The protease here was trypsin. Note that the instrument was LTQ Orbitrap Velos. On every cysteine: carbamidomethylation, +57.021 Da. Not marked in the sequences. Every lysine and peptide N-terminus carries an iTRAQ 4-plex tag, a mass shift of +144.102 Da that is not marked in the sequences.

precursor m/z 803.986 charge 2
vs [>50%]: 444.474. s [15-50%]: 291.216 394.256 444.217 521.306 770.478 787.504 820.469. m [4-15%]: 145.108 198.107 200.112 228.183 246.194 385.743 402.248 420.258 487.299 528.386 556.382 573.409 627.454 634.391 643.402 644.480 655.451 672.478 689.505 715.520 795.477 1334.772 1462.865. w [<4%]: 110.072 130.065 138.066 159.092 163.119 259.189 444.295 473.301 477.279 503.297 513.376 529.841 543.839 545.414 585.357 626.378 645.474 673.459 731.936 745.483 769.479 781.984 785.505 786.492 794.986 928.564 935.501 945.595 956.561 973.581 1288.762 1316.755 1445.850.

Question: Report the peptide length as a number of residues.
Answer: A total of 9 residues.

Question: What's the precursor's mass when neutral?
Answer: Result 1605.957 Da; calc: (m/z − 1.00728) × 2.

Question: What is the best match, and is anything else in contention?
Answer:
#1 RKVDWLTEK: confident

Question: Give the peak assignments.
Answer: 145.11: intact tag, 159.09: imm. W, 291.22: y1+, 385.74: b4-NH3++, 394.26: b4++, 402.25: y2-H2O+, 420.26: y2+, 487.30: b5++, 503.30: y3-H2O+, 521.31: y3+, 543.84: b6++, 545.41: a2+, 556.38: b2-NH3+, 573.41: b2+, 585.36: b7-H2O++, 634.39: y4+, 644.48: a3+, 655.45: b3-NH3+, 672.48: b3+, 770.48: b4-NH3+, 787.50: b4+, 794.99: prec-H2O++, 795.48: prec-NH3++, 820.47: y5+, 935.50: y6+, 945.60: a5+, 956.56: b5-NH3+, 973.58: b5+, 1288.76: y8-H2O+, 1316.76: b8+

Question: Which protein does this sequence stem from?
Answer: Eukaryotic initiation factor 4A-I (EIF4A1, P60842), residues 283 to 291; the same sequence is also encoded elsewhere (other genes: 2).

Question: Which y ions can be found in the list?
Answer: y1, y2, y3, y4, y5 and y6.